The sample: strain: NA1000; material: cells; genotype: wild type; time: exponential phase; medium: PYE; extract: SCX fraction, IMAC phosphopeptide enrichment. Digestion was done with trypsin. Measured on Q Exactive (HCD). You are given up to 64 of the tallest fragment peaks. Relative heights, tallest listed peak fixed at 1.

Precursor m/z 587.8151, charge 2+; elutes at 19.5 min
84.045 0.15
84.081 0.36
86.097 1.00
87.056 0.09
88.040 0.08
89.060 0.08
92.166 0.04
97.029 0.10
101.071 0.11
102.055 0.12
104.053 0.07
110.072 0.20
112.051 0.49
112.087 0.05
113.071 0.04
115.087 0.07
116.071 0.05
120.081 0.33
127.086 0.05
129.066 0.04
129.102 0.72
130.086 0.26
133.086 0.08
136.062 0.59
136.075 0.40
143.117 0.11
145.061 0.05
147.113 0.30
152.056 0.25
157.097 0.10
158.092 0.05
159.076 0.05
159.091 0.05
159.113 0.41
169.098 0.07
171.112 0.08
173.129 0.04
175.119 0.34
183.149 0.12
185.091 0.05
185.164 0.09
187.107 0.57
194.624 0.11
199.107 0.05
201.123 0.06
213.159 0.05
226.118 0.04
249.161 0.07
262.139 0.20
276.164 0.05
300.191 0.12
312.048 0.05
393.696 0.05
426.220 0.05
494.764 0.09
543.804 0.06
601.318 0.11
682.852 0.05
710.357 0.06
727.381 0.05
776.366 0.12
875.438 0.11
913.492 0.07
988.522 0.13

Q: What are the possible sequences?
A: SVLVWRGDDK
Probability correct: 99%
Alternatives: none in contention

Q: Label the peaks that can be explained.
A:
- 147.11: y1 +K
- 262.14: y2 +D
- 776.37: y6
- 875.44: y7 +V
- 988.52: y8 +L
- 494.76: y8²⁺
- 187.11: b2 +SV
- 300.19: b3 +L
- 913.49: b8
- 129.10: y1-H2O
- 130.09: y1-NH3
- 169.10: b2-H2O
- 159.11: a2
- 84.08: immonium K-NH3
- 86.10: immonium L/I
- 88.04: immonium D
- 112.09: immonium R-NH3
- 159.09: immonium W

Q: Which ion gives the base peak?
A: The signal at m/z 86.097 corresponds to immonium L/I, namely the immonium ion of leucine or isoleucine.

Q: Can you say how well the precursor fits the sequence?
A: Computed m/z 587.8144, giving +1.2 ppm error.